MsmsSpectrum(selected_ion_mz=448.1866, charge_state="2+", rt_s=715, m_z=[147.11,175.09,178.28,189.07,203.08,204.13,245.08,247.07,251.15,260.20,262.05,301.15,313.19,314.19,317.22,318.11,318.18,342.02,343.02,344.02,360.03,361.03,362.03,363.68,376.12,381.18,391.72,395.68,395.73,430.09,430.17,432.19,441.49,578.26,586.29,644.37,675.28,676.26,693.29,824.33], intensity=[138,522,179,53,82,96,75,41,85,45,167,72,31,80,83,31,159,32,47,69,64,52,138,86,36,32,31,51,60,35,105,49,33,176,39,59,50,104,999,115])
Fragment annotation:
147.11 → y1
175.09 → a2
203.08 → b2
204.13 → y2
245.08 → internal DE
247.07 → internal MD
301.15 → y3-17
318.11 → b3
318.18 → y3
376.12 → internal MDE
432.19 → y4-17
578.26 → y5
675.28 → y6-18
676.26 → y6-17
693.29 → y6
824.33 → y7
Peptide: AMDEMNGK (secure)
PTMs: none
Cleavages seen: 6 of 7
Precursor neutral mass: 894.359 Da
Residues whose order the peaks leave open: E4-M5

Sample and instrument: Species listed for the study: Homo sapiens and Mus musculus. Protease: trypsin. Spectra were recorded on Orbitrap Fusion Lumos using HCD fragmentation.